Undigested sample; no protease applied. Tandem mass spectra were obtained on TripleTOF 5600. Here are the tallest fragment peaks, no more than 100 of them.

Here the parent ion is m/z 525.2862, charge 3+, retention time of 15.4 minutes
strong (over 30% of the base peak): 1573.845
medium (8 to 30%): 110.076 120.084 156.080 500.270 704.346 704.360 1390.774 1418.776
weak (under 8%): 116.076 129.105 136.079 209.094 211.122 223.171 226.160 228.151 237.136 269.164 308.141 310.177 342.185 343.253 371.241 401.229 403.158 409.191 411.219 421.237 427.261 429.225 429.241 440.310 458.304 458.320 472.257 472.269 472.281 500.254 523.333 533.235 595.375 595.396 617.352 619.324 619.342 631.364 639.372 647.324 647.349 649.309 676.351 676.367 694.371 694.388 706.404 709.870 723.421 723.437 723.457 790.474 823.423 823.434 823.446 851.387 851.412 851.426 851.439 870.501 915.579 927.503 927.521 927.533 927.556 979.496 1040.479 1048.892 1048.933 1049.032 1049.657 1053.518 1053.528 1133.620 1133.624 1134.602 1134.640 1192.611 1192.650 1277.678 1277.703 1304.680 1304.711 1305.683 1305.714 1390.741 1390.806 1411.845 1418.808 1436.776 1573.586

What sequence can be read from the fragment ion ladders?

The precursor m/z of 525.2862 at charge 3+ translates to a neutral mass of 1572.837 Da.

y ladder from the C-terminus, baseline water + proton = 19.018:
y1 156.080: +137.062 = H
y2 269.164: +113.084 = L/I
y ion 595.375: +326.211 = a stretch of undetermined residues
y ion 723.421: +128.046 = Q
y ion 870.501: +147.080 = F
y ion 927.521: +57.020 = G
Intact peptide (MH+) less the final y ion: 646.32 = a stretch of undetermined residues

In the b series, reading runs from the N-terminus and begins at a proton (1.007):
b2 228.151: +227.144 = maybe A + R, or K + V, or L/I + N, or Q + V; order not shown
b3 342.185: +114.034 = N
b4 429.225: +87.040 = S
b5 500.254: +71.029 = A
b6 647.324: +147.070 = F
b7 704.346: +57.022 = G
b8 851.412: +147.066 = F
b ion 1192.611: +341.199 = a stretch of undetermined residues
b ion 1305.683: +113.072 = L/I
b ion 1418.776: +113.093 = L/I
Interval from the last b ion to the full peptide (MH+ less H2O): 137.06 = H

Joining the ladders at b 1192.611 and y 595.375: 213.13 = maybe G + R; order not shown

From these steps alone: {227.144}NSAFGFQ{213.13}LLH. Read L as L or I.

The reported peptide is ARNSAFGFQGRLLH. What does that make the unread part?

Gap 227.144 -> AR (227.138)
Gap 213.13 -> GR (213.123)
Whole peptide: calculated 1572.827 Da, measured 1572.837.

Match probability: 0.99
Peak annotations: 120.084: immonium F, 156.080: y1, 211.122: b2-NH3, 228.151: b2, 269.164: y2, 342.185: b3, 401.229: a4, 411.219: b4-H2O, 429.225: b4, 472.269: a5, 500.254: b5, 595.375: y5, 619.342: a6, 647.324: b6, 676.351: a7, 704.346: b7, 706.404: y6-NH3, 709.870: b13^2, 723.421: y6, 823.423: a8, 851.412: b8, 870.501: y7, 927.521: y8, 979.496: b9, 1192.611: b11, 1277.703: a12, 1305.683: b12, 1390.774: a13, 1418.776: b13, 1573.845: parent